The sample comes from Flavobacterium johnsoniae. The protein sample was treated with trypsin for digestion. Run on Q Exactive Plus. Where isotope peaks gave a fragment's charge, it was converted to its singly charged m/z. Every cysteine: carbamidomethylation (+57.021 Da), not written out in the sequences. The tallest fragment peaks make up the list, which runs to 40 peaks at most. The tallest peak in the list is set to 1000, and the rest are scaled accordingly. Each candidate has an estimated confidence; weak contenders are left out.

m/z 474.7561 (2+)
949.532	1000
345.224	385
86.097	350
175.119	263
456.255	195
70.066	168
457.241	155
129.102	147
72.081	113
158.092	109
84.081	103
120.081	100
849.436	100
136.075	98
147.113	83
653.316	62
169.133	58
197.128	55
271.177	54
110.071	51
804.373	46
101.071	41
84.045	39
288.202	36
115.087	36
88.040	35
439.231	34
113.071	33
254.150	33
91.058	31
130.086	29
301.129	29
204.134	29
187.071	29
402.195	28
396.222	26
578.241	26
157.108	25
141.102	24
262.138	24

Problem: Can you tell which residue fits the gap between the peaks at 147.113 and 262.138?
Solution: A residue mass of 115.027, that of aspartate (D), matches the observed gap of 115.025.

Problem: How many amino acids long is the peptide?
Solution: The peptide has 8 residues.

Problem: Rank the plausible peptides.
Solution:
1. VPVYLDDK (99%)

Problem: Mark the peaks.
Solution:
y1 +K: 147.113
y2 +D: 262.138
y5 +YLD: 653.316
y7 +PV: 849.436
b2 +VP: 197.128
y1-H2O: 129.102
y1-NH3: 130.086
a2: 169.133
Imm-P: 70.066
Imm-V: 72.081
Imm-K-NH3: 84.081
Imm-L/I: 86.097
Imm-D: 88.040
Imm-Y: 136.075

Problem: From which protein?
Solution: Beta-glucosidase (SAMN05444388_104196, A0A1M5MJ83), residues 25 to 32 (shared; other genes: 1).

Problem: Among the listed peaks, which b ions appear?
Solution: b2.

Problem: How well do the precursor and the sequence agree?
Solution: Calculated m/z 474.7555 implies an error of +1.3 ppm.

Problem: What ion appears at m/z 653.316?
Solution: Ion: y5. m/z: 653.316. Corresponds to the last 5 residues (YLDDK), charge 1+.